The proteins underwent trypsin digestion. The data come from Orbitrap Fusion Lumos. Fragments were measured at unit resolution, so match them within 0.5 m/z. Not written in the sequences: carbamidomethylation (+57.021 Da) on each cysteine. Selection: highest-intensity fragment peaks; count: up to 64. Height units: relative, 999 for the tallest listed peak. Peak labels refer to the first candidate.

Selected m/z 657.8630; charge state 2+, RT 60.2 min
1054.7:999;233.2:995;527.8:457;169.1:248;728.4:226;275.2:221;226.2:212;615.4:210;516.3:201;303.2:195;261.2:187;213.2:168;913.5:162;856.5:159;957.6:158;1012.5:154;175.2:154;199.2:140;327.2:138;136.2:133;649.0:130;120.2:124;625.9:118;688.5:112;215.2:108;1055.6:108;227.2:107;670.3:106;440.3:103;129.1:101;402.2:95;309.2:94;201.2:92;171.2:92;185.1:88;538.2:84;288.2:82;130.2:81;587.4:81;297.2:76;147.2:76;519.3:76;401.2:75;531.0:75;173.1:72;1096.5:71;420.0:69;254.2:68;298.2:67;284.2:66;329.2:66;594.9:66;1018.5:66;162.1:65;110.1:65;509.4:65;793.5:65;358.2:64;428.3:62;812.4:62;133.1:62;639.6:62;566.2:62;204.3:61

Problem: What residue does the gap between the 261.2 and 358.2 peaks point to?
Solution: Difference 97.0, in line with proline (P) (residue mass 97.1).

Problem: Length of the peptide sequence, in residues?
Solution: 11 residues.

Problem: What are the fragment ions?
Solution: y1 at 175.2; y2 at 303.2; y3 at 402.2; y4 at 516.3; y5 at 615.4; y6 at 728.4; y7 at 856.5; y8 at 957.6; y9 at 1054.7; y9^2+ at 527.8; b2 at 261.2; b3 at 358.2; b5 at 587.4; b8 at 913.5; b9 at 1012.5; a1 at 120.2; a2 at 233.2; prec-H2O^2+ at 649.0; y9 13C at 1055.6

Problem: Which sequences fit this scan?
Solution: M(ox)LPTQLVNVQR
Conf.: confident
Close rivals: none found

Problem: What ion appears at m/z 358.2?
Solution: It is b3 at m/z 358.2: the first 3 residues (MLP), charge 1+.